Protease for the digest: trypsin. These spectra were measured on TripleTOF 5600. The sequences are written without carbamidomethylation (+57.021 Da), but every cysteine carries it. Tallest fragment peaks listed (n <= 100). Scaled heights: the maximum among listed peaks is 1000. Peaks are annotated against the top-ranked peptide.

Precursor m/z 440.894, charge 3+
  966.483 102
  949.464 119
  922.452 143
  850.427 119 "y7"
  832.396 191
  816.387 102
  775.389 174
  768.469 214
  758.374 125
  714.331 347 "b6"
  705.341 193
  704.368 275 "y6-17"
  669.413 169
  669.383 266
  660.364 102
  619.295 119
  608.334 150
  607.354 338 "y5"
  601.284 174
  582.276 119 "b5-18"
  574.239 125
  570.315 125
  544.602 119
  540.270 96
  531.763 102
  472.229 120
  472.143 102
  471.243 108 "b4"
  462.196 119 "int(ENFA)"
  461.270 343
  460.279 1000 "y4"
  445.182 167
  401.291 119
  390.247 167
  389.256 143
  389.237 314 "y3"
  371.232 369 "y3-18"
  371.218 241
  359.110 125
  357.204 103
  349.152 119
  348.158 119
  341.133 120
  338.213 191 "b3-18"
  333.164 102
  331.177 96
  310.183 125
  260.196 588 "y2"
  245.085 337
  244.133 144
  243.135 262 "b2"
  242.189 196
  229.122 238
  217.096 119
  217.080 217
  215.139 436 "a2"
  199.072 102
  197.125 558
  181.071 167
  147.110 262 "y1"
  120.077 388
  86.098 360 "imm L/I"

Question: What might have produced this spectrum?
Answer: EIIDENFAELK
Posterior probability: 99%

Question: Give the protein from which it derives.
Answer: LINE-1 type transposase domain-containing protein 1 (L1TD1, Q5T7N2), residues 723 to 733.

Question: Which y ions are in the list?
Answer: y1, y2, y3, y4, y5 and y7.

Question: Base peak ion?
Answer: The peak at m/z 460.279 belongs to y4, i.e. the last 4 residues (AELK), charge 1+.